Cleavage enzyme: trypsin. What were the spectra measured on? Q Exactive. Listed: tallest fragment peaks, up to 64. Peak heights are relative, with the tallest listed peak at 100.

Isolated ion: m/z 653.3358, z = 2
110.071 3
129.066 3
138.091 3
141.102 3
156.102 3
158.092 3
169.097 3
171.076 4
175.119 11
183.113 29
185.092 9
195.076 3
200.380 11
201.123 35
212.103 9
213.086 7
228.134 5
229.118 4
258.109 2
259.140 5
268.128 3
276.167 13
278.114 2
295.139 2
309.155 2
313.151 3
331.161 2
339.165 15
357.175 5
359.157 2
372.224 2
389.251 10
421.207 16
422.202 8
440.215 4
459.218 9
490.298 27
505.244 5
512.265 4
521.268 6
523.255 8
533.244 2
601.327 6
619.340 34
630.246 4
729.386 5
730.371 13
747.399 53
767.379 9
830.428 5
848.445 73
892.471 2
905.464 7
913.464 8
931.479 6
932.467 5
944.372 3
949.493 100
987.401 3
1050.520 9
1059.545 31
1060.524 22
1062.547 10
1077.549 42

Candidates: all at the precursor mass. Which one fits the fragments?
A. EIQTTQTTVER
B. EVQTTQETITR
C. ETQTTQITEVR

(B)

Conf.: 0.99
Fragment assignments: 158.092 is y1-NH3 | 175.119 is y1 | 201.123 is a2 | 228.134 is internal VQ | 229.118 is b2 | 258.109 is internal QE | 259.140 is y2-NH3 | 276.167 is y2 | 313.151 is internal QTT-H2O | 331.161 is internal QTT | 339.165 is b3-H2O | 357.175 is b3 | 359.157 is internal TQE | 372.224 is y3-NH3 | 389.251 is y3 | 440.215 is b4-H2O | 459.218 is internal QTTQ | 490.298 is y4 | 601.327 is y5-H2O | 619.340 is y5 | 729.386 is y6-H2O | 730.371 is y6-NH3 | 747.399 is y6 | 830.428 is y7-H2O | 848.445 is y7 | 931.479 is y8-H2O | 932.467 is y8-NH3 | 949.493 is y8 | 1059.545 is y9-H2O | 1060.524 is y9-NH3 | 1077.549 is y9